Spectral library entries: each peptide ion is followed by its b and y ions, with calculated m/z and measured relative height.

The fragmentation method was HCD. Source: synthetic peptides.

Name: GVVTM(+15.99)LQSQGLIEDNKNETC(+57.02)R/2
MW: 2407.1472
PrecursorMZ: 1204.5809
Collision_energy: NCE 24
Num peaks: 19
175.119 149 y1
617.333 167 b6
679.283 451 y5
745.391 266 b7
807.378 156 y6
921.421 999 y7
1017.503 185 b10
1036.448 500 y8
1077.002 385 y18++
1126.536 313 y19++
1130.587 231 b11
1165.490 387 y9
1243.672 209 b12
1278.574 220 y10
1448.680 595 y12
1487.741 208 b14
1576.738 176 y13
1663.770 363 y14
1972.964 161 b18

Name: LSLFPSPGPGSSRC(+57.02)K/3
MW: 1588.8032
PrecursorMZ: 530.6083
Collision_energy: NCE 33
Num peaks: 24
147.113 12 y1
201.123 147 b2
307.143 8 y2
314.207 52 b3
396.195 156 y7++
424.706 98 y8++
461.276 12 b4
463.245 4 y3
473.232 999 y9++
516.748 191 y10++
550.277 18 y4
565.275 553 y11++
638.809 249 y12++
642.341 2 b13++
694.330 24 y6
695.351 30 y13++
738.867 51 y14++
791.383 76 y7
799.435 6 b8
848.404 68 y8
945.457 150 y9
1032.489 46 y10
1129.542 61 y11
1276.610 3 y12

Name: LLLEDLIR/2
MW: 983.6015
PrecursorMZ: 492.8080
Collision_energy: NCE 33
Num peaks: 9
175.119 92 y1
227.175 260 b2
288.203 31 y2
379.724 24 y6++
401.287 108 y3
516.314 163 y4
645.357 338 y5
758.441 999 y6
871.525 163 y7

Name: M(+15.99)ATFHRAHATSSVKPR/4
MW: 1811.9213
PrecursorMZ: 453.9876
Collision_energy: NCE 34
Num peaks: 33
136.589 27 y2++
175.119 271 y1
200.637 28 y3++
219.080 162 b2
250.171 56 y4++
272.172 999 y2
293.687 84 y5++
320.127 27 b3
337.203 90 y6++
351.865 23 y10+++
387.727 85 y7++
400.267 693 y3
403.899 75 y11+++
416.200 121 b7++
423.246 118 y8++
449.585 319 y12+++
484.730 54 b8++
491.775 67 y9++
498.608 429 y13+++
499.335 287 y4
527.294 47 y10++
532.290 400 y14+++
555.969 208 y15+++
586.367 379 y5
605.344 102 y11++
614.288 26 b11++
657.804 32 b12++
673.399 559 y6
673.874 356 y12++
747.408 132 y13++
774.447 406 y7
831.393 37 b7
845.484 212 y8

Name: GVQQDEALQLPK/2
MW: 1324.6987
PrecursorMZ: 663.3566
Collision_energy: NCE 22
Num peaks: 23
147.113 55 y1
157.097 131 b2
244.166 999 y2
285.156 253 b3
357.250 448 y3
413.214 68 b4
457.253 12 y8++
485.308 223 y4
521.282 20 y9++
528.241 80 b5
585.312 741 y10++
598.392 156 y5
657.284 51 b6
669.429 138 y6
728.321 75 b7
798.472 129 y7
841.405 128 b8
913.499 338 y8
969.464 195 b9
1041.557 305 y9
1082.548 426 b10
1169.616 57 y10
1179.600 20 b11

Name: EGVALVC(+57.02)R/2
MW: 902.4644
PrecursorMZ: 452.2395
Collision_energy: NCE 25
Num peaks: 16
175.119 53 y1
187.071 162 b2
274.155 42 y4++
286.140 107 b3
309.673 53 y5++
335.150 287 y2
357.177 39 b4
359.207 28 y6++
387.718 2 y7++
434.218 999 y3
470.261 18 b5
547.302 652 y4
569.329 2 b6
618.339 830 y5
717.408 65 y6
774.429 40 y7

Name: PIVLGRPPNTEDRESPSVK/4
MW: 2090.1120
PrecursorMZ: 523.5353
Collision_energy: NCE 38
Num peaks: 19
147.113 980 y1
211.144 738 b2
246.181 165 y2
310.213 155 b3
333.213 55 y3
383.191 52 y10+++
401.725 89 y7++
459.238 235 y8++
517.298 63 y5
556.948 155 y15+++
594.643 353 y16+++
627.666 999 y17+++
665.360 232 y18+++
679.831 125 y12++
728.357 327 y13++
802.442 65 y7
834.919 210 y15++
891.461 494 y16++
940.995 177 y17++

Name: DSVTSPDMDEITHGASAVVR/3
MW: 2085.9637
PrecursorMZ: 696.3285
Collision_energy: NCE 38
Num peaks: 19
175.119 374 y1
203.066 304 b2
274.187 37 y2
373.256 33 y3
398.725 135 y8++
449.249 116 y9++
531.325 162 y5
570.312 36 y11++
602.362 128 y6
659.383 863 y7
693.346 192 y13++
750.859 107 y14++
796.442 623 y8
799.386 339 y15++
842.902 44 y16++
897.490 999 y9
1010.574 288 y10
1139.617 148 y11
1254.644 132 y12

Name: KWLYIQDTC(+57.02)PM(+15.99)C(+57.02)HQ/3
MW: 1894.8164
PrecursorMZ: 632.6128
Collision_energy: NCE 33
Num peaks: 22
147.076 999 y1
284.135 230 y2
296.168 15 b4++
315.182 74 b2
344.631 395 y5++
352.710 22 b5++
416.739 20 b6++
424.646 94 y6++
428.266 236 b3
444.166 208 y3
474.253 17 b7++
524.777 62 b8++
591.201 92 y4
591.329 387 b4
688.254 999 y5
704.413 323 b5
832.472 80 b6
848.285 119 y6
947.499 112 b7
949.332 33 y7
1048.546 73 b8
1064.359 50 y8

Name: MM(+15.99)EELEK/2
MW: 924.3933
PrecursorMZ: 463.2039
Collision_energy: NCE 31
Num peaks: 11
147.113 561 y1
276.155 282 y2
279.083 284 b2
389.239 279 y3
397.684 96 y6++
408.126 97 b3
518.282 206 y4
537.168 167 b4
647.325 999 y5
650.252 42 b5
794.360 874 y6

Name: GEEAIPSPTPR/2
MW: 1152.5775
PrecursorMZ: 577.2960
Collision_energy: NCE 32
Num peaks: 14
175.119 7 y1
187.071 173 b2
272.172 7 y2
316.114 116 b3
327.682 22 y6++
384.224 5 y7++
387.151 220 b4
470.272 24 y4
500.235 32 b5
557.304 20 y5
654.357 999 y6
767.441 59 y7
838.478 39 y8
967.521 19 y9

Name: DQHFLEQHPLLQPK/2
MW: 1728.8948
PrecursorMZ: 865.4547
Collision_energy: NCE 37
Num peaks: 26
147.113 283 y1
244.093 51 b2
244.166 831 y2
372.224 72 y3
381.152 999 b3
485.308 73 y4
518.236 174 b8++
528.220 444 b4
566.762 54 b9++
598.392 43 y5
623.304 147 b10++
641.304 208 b5
679.846 25 b11++
695.445 403 y6
743.912 33 y12++
770.347 243 b6
832.504 78 y7
898.405 261 b7
960.562 69 y8
1035.464 193 b8
1089.605 70 y9
1202.689 126 y10
1245.601 55 b10
1349.758 81 y11
1358.685 47 b11
1486.744 46 b12

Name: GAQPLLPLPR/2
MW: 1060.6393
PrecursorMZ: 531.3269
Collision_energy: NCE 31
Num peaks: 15
129.066 125 b2
175.119 18 y1
257.124 80 b3
272.172 32 y2
298.200 6 y5++
354.177 18 b4
385.256 8 y3
403.268 117 y7++
467.261 15 b5
482.309 444 y4
580.345 23 b6
595.393 141 y5
708.477 72 y6
805.529 999 y7
933.588 6 y8